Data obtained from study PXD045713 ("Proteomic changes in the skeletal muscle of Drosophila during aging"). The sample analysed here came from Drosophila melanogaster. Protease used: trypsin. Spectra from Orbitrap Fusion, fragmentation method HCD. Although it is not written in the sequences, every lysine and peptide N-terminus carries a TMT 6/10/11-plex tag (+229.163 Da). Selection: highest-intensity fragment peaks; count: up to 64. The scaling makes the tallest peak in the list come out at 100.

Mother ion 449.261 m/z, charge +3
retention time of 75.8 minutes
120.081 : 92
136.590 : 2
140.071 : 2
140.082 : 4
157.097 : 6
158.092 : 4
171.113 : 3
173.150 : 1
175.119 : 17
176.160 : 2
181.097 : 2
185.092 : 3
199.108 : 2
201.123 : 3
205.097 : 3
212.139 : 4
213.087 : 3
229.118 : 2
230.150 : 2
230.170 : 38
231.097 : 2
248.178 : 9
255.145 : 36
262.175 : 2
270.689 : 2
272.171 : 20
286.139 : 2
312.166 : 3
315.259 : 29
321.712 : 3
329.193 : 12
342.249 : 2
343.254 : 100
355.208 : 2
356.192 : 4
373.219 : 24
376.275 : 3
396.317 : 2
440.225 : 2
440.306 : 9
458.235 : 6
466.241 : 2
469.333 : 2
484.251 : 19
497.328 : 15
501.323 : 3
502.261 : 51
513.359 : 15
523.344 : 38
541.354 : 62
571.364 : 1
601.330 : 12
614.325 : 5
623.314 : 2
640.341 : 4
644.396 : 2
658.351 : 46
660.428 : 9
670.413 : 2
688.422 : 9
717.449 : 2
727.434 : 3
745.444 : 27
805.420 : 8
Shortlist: {"LPTFGVETPR": "99%"}
Modified residues: only the fixed ones; Cleavages seen: 9 of 9
Peak identities: 175.119 (y1) | 272.171 (y2) | 136.590 (y2²⁺) | 373.219 (y3) | 502.261 (y4) | 601.330 (y5) | 658.351 (y6) | 805.420 (y7) | 343.254 (b1) | 440.306 (b2) | 541.354 (b3) | 688.422 (b4) | 745.444 (b5) | 158.092 (y1-NH3) | 255.145 (y2-NH3) | 355.208 (y3-H2O) | 356.192 (y3-NH3) | 484.251 (y4-H2O) | 640.341 (y6-H2O) | 523.344 (b3-H2O) | 670.413 (b4-H2O) | 727.434 (b5-H2O) | 315.259 (a1) | 513.359 (a3) | 660.428 (a4) | 717.449 (a5) | 157.097 (int GV) | 171.113 (int PT-CO) | 181.097 (int PT-H2O) | 199.108 (int PT) | 201.123 (int VE-CO) | 205.097 (int FG) | 213.087 (int ET-H2O) | 229.118 (int VE) | 231.097 (int ET) | 286.139 (int GVE) | 120.081 (immonium F) | 230.170 (whole tag)